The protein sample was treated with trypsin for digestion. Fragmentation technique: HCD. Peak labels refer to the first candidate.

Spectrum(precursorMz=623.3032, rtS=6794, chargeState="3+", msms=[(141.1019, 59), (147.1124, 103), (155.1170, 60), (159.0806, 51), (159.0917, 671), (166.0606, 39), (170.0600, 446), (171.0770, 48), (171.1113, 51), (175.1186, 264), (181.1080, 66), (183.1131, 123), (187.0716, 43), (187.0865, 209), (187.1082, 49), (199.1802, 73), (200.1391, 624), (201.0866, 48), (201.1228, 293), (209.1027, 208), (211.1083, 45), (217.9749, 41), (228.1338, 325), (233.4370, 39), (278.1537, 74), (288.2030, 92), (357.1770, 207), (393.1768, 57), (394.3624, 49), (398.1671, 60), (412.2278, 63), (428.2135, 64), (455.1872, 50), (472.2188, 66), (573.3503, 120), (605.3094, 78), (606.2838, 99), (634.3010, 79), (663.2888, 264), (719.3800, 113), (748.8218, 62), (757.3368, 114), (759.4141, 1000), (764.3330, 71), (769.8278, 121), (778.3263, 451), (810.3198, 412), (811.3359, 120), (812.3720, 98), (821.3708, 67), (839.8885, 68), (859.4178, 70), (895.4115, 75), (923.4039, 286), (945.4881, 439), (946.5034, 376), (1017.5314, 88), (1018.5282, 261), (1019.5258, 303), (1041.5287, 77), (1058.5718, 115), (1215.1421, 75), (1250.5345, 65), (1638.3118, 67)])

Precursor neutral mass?
Using (m/z − 1.00728) × 3, the mass is 1866.888 Da.

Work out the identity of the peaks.
y6 759.4141
immonium W 159.0917
y7 945.4881
b8 810.3198
b9 923.4039
y1 175.1186
b7 663.2888
b2 209.1027
y4 573.3503
y8 1058.5718
y2 288.2030
a9 895.4115
int GEWV 472.2188
a2 181.1080
int PNGE 398.1671
int PNGEG 455.1872

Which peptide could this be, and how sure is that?
AHPNGEGM[Oxidation]LWGEWVLR
Est. probability: 99%